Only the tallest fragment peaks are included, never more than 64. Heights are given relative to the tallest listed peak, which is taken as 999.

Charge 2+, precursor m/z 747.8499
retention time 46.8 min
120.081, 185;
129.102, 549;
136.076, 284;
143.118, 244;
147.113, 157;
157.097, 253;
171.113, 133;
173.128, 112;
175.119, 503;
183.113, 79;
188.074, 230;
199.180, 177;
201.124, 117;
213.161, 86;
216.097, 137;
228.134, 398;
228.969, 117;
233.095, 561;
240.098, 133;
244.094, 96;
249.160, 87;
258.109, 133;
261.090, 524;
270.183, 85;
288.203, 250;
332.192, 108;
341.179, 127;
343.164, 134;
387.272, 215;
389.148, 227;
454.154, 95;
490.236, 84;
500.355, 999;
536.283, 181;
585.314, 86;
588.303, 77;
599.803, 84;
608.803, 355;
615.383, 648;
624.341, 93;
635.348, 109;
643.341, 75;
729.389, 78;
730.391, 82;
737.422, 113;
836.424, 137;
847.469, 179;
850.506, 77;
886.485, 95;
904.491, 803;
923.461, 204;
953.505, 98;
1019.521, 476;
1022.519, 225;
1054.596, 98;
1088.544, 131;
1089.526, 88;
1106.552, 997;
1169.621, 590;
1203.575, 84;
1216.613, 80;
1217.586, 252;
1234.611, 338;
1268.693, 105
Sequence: MEQSDGTMN(+0.98)LVLR
Assignment confidence: high, 99%
Chemical formula: C60H103N17O23S2
Monoisotopic mass: 1493.6854 Da
Mass error: -0.1 ppm
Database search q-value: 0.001
Observed mass: 1493.685 Da
Stretches of unproven order: M1-E2, T7-M8
Fragment assignments: 175.119 -> y1+ | 288.203 -> y2+ | 387.272 -> y3+ | 500.355 -> y4+ | 615.383 -> y5+ | 847.469 -> y7+ | 904.491 -> y8+ | 1019.521 -> y9+ | 1106.552 -> y10+ | 1234.611 -> y11+ | 261.090 -> b2+ | 389.148 -> b3+ | 729.389 -> y6-NH3+ | 886.485 -> y8-H2O+ | 1088.544 -> y10-H2O+ | 1089.526 -> y10-NH3+ | 1217.586 -> y11-NH3+ | 608.803 -> y11-H2O++ | 233.095 -> a2+ | 213.161 -> int LV | 216.097 -> int QS | 240.098 -> int EQ-H2O | 258.109 -> int EQ

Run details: Protease: trypsin. The measurements used Orbitrap Exploris 480 as the mass spectrometer and HCD for fragmentation.